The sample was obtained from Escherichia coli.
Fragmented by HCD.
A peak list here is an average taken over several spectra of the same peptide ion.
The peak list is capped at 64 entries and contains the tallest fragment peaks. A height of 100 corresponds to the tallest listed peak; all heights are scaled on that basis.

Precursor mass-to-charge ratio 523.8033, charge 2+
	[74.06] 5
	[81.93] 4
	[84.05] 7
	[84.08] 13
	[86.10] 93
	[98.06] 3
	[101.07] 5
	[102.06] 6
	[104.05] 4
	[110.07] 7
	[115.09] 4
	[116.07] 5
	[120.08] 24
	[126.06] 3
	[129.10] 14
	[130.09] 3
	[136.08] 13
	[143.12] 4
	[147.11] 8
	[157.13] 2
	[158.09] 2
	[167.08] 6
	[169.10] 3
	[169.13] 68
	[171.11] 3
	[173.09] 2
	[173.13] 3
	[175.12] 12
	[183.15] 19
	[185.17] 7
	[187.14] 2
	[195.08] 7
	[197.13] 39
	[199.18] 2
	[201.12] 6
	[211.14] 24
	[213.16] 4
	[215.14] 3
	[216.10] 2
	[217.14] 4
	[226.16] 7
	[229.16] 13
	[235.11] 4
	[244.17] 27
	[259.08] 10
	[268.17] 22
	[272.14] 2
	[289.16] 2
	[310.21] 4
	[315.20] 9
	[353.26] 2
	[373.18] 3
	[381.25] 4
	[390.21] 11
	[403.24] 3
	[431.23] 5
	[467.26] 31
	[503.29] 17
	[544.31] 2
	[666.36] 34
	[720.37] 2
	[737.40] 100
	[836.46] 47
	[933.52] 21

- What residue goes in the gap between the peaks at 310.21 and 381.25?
  Between the peaks lies a gap of 71.04, matching alanine (A), for which the residue mass is 71.04.

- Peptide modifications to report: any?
  The answer is no.

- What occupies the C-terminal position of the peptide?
  The residue is arginine (R).

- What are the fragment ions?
  m/z 175.12: y1 +R
m/z 289.16: y2 +N
m/z 390.21: y3 +T
m/z 503.29: y4 +L
m/z 666.36: y5 +Y
m/z 737.40: y6 +A
m/z 836.46: y7 +V
m/z 933.52: y8 +P
m/z 467.26: y8++
m/z 211.14: b2 +IP
m/z 310.21: b3 +V
m/z 381.25: b4 +A
m/z 544.31: b5 +Y
m/z 158.09: y1-NH3
m/z 272.14: y2-NH3
m/z 373.18: y3-NH3
m/z 720.37: y6-NH3
m/z 183.15: a2
m/z 353.26: a4
m/z 143.12: internal VA-CO
m/z 169.13: internal PV-CO
m/z 171.11: internal VA
m/z 187.14: internal LT-CO
m/z 197.13: internal PV
m/z 215.14: internal LT
m/z 216.10: internal TN
m/z 235.11: internal AY
m/z 268.17: internal PVA
m/z 431.23: internal PVAY
m/z 74.06: Imm-T
m/z 86.10: Imm-L/I
m/z 136.08: Imm-Y

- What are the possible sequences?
  IPVAYLTNR, high, 99%

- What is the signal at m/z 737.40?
  The peak at m/z 737.40 is assigned to y6, which represents the last 6 residues (AYLTNR), charge 1+.

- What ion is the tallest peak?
  The peak at m/z 737.40 is y6: the last 6 residues (AYLTNR), charge 1+.

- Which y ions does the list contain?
  y1, y2, y3, y4, y5, y6, y7 and y8.